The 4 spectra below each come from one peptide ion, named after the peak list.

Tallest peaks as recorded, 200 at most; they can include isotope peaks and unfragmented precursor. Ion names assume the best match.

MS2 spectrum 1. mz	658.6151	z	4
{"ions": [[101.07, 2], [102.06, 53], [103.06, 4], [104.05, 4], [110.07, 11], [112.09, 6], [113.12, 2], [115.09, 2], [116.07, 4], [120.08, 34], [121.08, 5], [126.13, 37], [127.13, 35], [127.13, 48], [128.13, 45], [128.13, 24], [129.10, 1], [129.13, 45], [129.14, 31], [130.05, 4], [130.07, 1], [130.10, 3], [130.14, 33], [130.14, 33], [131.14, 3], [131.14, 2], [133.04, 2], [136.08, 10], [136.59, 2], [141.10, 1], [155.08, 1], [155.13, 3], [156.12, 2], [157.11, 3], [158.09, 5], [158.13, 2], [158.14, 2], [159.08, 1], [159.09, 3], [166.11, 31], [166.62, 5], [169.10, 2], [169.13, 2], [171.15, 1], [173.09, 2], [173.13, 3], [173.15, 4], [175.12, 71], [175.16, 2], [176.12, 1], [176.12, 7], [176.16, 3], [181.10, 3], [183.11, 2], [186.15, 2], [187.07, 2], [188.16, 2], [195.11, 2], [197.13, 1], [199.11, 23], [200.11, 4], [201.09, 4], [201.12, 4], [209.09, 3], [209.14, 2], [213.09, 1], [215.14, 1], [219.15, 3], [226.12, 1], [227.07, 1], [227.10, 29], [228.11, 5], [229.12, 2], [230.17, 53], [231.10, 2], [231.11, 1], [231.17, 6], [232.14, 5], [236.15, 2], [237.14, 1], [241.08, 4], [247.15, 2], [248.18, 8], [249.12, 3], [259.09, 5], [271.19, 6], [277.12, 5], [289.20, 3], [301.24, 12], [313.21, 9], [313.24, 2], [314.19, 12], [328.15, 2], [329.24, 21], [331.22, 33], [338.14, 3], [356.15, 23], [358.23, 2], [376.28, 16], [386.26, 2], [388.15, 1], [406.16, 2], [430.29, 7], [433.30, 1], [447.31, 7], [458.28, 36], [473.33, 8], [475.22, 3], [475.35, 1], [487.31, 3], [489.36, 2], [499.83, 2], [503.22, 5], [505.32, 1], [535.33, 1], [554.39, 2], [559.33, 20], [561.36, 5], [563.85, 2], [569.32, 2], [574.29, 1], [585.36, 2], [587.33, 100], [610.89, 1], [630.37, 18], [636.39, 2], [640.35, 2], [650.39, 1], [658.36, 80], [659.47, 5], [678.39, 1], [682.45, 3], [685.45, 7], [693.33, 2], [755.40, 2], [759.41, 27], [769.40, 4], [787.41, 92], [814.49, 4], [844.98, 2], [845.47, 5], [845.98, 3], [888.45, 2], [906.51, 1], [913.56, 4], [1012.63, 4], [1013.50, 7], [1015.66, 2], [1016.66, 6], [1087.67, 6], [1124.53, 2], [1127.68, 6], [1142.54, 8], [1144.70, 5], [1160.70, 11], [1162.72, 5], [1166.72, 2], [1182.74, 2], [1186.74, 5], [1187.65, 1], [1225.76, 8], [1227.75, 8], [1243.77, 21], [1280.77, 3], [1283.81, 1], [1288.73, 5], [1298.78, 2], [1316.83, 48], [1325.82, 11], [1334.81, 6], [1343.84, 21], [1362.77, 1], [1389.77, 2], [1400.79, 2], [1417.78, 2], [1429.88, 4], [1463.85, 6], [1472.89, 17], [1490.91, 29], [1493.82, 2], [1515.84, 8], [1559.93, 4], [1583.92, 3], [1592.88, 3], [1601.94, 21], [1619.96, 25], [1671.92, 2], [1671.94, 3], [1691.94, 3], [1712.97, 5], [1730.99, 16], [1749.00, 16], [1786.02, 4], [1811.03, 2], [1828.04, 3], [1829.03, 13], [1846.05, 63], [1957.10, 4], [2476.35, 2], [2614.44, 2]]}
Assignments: 587.33 b3 | 787.41 b5 | 175.12 y1 | 102.06 immonium E | 230.17 cleaved tag | 127.13 reporter | 129.13 reporter | 128.13 reporter | 126.13 reporter | 458.28 b2 | 127.13 reporter | 120.08 immonium F | 130.14 reporter | 130.14 reporter | 331.22 y2 | 129.14 reporter | 166.11 y2²⁺ | 227.10 int EP | 759.41 a5 | 128.13 reporter | 199.11 int EP-CO | 356.15 int EPE | 1601.94 y11-NH3 | 1243.77 y8 | 329.24 b1 | 559.33 y4 | 1472.89 y10-NH3 | 314.19 y2-NH3 | 301.24 a1 | 1325.82 y9-NH3 | 313.21 y2-H2O | 1225.76 y8-H2O | 1142.54 b8 | 1013.50 b7 | 176.12 y1 isotope | 685.45 int VVEK[TMT6plex] | 430.29 a2 | 112.09 immonium R-NH3 | 231.17 cleaved tag isotope | 1127.68 y7-NH3 | 166.62 y2²⁺ isotope | 1144.70 y7 | 277.12 int EF | 158.09 y1-NH3 | 228.11 int EP isotope | 259.09 int EE | 121.08 immonium F isotope | 503.22 int PEEF | 241.08 int EE-H2O | 103.06 immonium E isotope | 201.12 int VE-CO | 201.09 int EA | 769.40 b5-H2O | 200.11 int EP-CO isotope | 338.14 int EPE-H2O | 1828.04 y13-NH3 | 131.14 reporter | 209.09 int EP-H2O | 249.12 int EF-CO | 487.31 int EK[TMT6plex] | 219.15 int FV-CO | 157.11 y1-H2O | 173.09 int EA-CO | 406.16 int EEF | 1015.66 y6 | 131.14 reporter | 640.35 b4-H2O | 229.12 int VE | 563.85 y7-H2O²⁺ | 231.10 int EE-CO | 569.32 b3-H2O | 247.15 int FV | 1124.53 b8-H2O | 388.15 int EEF-H2O
Best candidate: [TMT6plex]-VEEAEPEEFVVEK[TMT6plex]VLDRR
Confidence: near certain, 99%
Also possible: -
Share of listed intensity explained: 65%; Bonds covered: 12 of 17; Order not shown by the fragments: A4-E5, P6-E7, F9-V10, K13-V14, L15-D16

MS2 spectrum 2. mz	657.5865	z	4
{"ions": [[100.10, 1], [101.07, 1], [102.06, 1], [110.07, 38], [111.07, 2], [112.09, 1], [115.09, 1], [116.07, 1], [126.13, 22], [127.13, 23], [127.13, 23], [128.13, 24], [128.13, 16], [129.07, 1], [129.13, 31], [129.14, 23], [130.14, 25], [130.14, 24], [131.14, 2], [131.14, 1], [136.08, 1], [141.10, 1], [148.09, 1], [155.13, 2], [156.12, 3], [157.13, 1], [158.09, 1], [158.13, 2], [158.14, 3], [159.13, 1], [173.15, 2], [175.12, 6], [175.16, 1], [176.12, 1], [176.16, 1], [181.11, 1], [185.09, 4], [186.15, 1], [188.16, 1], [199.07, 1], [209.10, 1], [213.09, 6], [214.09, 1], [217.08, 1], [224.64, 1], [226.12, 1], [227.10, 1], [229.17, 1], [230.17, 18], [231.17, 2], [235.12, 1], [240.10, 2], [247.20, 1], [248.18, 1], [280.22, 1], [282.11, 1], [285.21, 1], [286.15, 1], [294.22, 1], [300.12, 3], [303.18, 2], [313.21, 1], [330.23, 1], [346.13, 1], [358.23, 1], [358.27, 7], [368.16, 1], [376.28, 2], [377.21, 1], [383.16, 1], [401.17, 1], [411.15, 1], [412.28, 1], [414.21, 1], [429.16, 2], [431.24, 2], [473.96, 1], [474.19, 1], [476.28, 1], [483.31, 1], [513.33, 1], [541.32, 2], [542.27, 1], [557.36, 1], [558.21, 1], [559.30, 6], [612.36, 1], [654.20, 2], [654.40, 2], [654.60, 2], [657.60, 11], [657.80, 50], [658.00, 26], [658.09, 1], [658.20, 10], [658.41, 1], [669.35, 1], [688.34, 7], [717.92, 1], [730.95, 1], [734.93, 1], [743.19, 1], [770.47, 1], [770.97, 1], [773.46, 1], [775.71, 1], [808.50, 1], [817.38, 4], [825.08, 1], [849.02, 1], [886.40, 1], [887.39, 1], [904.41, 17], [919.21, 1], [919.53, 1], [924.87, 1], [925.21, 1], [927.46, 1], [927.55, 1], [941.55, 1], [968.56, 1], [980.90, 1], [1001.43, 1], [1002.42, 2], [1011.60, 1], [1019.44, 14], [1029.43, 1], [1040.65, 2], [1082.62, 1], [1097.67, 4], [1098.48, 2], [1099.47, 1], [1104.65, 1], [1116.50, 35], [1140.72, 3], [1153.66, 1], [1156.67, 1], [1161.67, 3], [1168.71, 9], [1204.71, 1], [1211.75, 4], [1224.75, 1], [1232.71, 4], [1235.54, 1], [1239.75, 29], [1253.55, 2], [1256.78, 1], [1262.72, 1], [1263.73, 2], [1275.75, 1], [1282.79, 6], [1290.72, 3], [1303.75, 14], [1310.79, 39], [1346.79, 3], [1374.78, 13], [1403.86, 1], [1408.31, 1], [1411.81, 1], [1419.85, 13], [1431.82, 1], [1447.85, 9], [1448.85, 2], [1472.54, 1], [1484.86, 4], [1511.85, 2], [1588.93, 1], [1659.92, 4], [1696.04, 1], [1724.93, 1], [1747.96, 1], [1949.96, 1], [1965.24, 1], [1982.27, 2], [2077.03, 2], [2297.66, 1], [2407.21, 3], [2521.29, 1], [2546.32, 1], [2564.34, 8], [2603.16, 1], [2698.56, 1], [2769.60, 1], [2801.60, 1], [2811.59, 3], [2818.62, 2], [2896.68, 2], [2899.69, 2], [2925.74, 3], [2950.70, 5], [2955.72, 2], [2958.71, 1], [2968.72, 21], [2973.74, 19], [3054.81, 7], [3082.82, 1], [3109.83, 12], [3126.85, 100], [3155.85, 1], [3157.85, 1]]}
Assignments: 1310.79 b10-CH4SO | 110.07 immonium H | 1116.50 y9 | 129.13 reporter | 1239.75 b9-CH4SO | 130.14 reporter | 130.14 reporter | 128.13 reporter | 127.13 reporter | 127.13 reporter | 129.14 reporter | 126.13 reporter | 230.17 cleaved tag | 904.41 y7 | 128.13 reporter | 1019.44 y8 | 1303.75 b9 | 1374.78 b10 | 1168.71 b8-CH4SO | 1447.85 b11-CH4SO | 688.34 y5 | 175.12 y1 | 559.30 y4 | 1232.71 b8 | 1097.67 b7-CH4SO | 817.38 y6 | 1659.92 b13-CH4SO | 1161.67 b7 | 1346.79 a10 | 300.12 int PDS | 431.24 y3 | 1253.55 y10 | 111.07 immonium H isotope | 1511.85 b11 | 1040.65 b6-CH4SO | 231.17 cleaved tag isotope | 1448.85 b11-CH4SO isotope | 131.14 reporter | 429.16 int PDSE | 1002.42 y8-NH3 | 1098.48 y9-H2O | 541.32 b3-CH4SO | 303.18 y2 | 558.21 int PDSEE | 377.21 b1 | 612.36 b4-CH4SO | 1275.75 a9 | 131.14 reporter | 101.07 immonium Q | 1235.54 y10-H2O | 286.15 y2-NH3 | 158.09 y1-NH3 | 102.06 immonium E | 282.11 int PDS-H2O | 542.27 y4-NH3 | 412.28 b2-CH4SO | 112.09 immonium R-NH3 | 1204.71 a8 | 1104.65 b6 | 886.40 y7-H2O | 1001.43 y8-H2O | 346.13 int SEE | 476.28 b2 | 887.39 y7-NH3 | 414.21 y3-NH3 | 557.36 int AAK[TMT6plex]G | 176.12 y1 isotope | 474.19 int SEEQ
Best candidate: [TMT6plex]-M[Oxidation]VEAAK[TMT6plex]GAAAHPDSEEQQQR
Confidence: near certain, 99%
Also possible: -
Share of listed intensity explained: 56%; Bonds covered: 16 of 19; Order not shown by the fragments: E3-K6

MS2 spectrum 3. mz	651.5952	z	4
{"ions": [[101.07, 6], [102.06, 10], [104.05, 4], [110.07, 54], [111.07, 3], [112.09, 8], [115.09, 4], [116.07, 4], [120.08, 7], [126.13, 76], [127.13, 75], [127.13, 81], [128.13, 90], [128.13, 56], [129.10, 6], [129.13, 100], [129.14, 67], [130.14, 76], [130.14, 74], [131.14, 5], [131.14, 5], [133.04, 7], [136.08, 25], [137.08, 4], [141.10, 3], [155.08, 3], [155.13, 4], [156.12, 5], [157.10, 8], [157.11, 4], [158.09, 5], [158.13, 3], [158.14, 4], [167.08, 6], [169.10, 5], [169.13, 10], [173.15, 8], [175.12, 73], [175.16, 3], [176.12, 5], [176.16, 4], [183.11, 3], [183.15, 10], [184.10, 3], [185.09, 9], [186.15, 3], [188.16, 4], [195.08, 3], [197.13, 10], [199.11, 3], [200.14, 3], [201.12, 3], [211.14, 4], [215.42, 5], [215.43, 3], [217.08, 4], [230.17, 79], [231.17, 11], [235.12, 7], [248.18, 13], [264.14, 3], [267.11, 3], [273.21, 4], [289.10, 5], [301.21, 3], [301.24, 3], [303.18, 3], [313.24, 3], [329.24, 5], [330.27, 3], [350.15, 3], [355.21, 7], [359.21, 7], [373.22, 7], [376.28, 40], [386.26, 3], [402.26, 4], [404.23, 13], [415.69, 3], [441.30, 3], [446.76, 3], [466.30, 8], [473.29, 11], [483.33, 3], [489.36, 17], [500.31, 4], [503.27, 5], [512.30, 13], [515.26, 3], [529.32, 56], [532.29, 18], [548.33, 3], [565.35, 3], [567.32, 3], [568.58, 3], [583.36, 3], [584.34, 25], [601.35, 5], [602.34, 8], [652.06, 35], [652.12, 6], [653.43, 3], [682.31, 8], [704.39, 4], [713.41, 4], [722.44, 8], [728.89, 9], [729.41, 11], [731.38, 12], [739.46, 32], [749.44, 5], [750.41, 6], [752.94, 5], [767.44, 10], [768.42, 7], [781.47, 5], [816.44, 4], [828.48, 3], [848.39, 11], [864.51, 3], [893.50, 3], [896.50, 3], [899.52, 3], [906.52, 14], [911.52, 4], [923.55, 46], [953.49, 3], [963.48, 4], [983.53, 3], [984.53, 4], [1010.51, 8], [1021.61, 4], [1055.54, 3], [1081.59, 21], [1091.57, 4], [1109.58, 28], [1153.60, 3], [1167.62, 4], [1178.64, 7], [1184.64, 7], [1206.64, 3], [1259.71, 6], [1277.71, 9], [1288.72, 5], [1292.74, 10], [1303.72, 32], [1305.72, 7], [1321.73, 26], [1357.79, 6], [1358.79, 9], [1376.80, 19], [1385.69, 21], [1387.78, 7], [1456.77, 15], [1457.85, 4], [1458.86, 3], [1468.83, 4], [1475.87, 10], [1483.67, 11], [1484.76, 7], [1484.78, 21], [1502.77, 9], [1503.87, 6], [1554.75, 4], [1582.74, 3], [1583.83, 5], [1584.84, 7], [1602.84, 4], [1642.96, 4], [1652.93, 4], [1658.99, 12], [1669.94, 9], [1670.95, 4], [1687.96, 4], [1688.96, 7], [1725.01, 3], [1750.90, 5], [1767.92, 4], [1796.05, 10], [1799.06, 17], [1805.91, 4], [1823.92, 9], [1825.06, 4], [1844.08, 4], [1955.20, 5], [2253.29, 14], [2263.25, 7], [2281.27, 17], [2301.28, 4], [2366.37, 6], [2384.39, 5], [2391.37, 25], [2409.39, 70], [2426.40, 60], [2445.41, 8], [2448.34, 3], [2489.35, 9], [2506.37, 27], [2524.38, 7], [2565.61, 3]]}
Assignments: 129.13 reporter | 128.13 reporter | 127.13 reporter | 230.17 cleaved tag | 126.13 reporter | 130.14 reporter | 127.13 reporter | 130.14 reporter | 129.14 reporter | 128.13 reporter | 110.07 immonium H | 376.28 y1 | 136.08 immonium Y | 489.36 y2 | 731.38 b5 | 231.17 cleaved tag isotope | 473.29 b3 | 102.06 immonium E | 602.34 b4 | 131.14 reporter | 781.47 y4 | 131.14 reporter | 273.21 a1 | 104.05 immonium M | 137.08 immonium Y isotope | 402.26 b2 | 1602.84 b10-H2O | 301.21 b1 | 983.53 y6 | 111.07 immonium H isotope | 896.50 y5
Best candidate: [TMT6plex]-ATAEEMTK[TMT6plex]YHSDEYIK[TMT6plex]
Confidence: very likely, 90%
Also possible: -
Share of listed intensity explained: 40%; Bonds covered: 10 of 15; Order not shown by the fragments: M6-H10, E13-Y14

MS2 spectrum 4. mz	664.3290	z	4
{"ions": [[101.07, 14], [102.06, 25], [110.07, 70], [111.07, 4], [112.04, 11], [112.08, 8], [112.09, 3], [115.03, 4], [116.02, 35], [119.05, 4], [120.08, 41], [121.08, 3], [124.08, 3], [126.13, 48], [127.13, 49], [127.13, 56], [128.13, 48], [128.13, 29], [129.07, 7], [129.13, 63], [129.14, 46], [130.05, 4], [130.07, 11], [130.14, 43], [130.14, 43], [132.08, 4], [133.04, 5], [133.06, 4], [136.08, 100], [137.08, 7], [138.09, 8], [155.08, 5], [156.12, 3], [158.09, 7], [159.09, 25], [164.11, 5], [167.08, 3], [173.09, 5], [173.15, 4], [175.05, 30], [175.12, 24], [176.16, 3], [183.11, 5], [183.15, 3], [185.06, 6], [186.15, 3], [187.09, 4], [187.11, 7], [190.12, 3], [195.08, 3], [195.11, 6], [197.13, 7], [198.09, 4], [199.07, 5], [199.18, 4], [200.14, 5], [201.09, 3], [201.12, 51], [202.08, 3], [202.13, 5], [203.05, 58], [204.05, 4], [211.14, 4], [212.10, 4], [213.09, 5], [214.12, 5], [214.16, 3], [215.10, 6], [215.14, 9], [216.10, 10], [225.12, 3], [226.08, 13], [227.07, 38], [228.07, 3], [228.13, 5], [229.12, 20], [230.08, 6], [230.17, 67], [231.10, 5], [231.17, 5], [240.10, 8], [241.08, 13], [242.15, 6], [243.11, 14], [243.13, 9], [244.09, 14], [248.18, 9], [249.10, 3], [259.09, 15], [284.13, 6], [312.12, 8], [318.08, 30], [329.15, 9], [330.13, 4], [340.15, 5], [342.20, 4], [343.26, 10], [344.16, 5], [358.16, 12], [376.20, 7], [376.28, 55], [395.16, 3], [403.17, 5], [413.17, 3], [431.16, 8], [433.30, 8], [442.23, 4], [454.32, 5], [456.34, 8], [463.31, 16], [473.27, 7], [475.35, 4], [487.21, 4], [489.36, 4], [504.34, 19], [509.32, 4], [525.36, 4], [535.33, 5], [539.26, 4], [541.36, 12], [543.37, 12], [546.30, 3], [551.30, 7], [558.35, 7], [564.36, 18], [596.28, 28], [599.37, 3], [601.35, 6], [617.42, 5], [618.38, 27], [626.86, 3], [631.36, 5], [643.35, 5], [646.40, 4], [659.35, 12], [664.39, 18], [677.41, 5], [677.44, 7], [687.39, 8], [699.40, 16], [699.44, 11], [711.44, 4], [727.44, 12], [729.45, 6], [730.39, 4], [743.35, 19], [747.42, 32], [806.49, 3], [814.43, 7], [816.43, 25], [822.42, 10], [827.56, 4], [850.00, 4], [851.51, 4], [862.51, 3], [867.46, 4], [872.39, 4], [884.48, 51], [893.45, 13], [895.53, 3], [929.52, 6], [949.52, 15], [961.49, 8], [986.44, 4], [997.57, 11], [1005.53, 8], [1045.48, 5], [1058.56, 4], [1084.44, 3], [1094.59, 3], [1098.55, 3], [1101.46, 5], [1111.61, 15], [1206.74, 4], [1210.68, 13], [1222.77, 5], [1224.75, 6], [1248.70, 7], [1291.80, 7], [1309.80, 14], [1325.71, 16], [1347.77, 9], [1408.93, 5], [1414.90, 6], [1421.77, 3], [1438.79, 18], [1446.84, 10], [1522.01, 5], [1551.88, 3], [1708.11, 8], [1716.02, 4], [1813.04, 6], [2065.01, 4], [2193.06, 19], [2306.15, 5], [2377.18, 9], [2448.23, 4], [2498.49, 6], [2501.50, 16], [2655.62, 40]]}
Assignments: 110.07 immonium H | 230.17 cleaved tag | 129.13 reporter | 203.05 b1 | 127.13 reporter | 376.28 y1 | 884.48 y5 | 127.13 reporter | 126.13 reporter | 128.13 reporter | 129.14 reporter | 130.14 reporter | 130.14 reporter | 747.42 y4 | 318.08 b2 | 175.05 a1 | 128.13 reporter | 618.38 y3 | 102.06 immonium E | 504.34 y2 | 1438.79 y10 | 1325.71 y9 | 1111.61 y7 | 101.07 immonium Q | 1210.68 y8 | 358.16 int DIE | 997.57 y6 | 329.15 int DVN | 431.16 b3 | 312.12 int EEA-H2O | 601.35 y3-NH3 | 340.15 int DIE-H2O | 231.17 cleaved tag isotope | 403.17 a3 | 133.04 immonium C(cam) | 344.16 int TNQ | 330.13 int EEA | 730.39 y4-NH3 | 867.46 y5-NH3 | 111.07 immonium H isotope | 342.20 int LLD | 442.23 int LDVN | 204.05 b1 isotope | 487.21 int DIEE | 1551.88 y11 | 1421.77 y10-NH3 | 1094.59 y7-NH3
Best candidate: [Acetyl]-C[Carbamidomethyl]DIEEATNQLLDVNLHENQK[TMT6plex]
Confidence: near certain, 99%
Also possible: -
Share of listed intensity explained: 44%; Bonds covered: 14 of 19; Order not shown by the fragments: E4-Q9

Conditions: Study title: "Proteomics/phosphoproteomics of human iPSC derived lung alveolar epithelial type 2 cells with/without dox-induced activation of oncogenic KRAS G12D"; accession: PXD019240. Species: Homo sapiens. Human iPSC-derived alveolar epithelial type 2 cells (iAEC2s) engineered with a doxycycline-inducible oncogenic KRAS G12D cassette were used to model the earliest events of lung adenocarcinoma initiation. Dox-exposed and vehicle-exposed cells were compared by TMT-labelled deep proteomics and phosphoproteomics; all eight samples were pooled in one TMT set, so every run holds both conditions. Protein cleavage by trypsin. Spectra were acquired on Q Exactive HF-X. Fragments with a clear isotope pattern were recalculated as singly charged ions.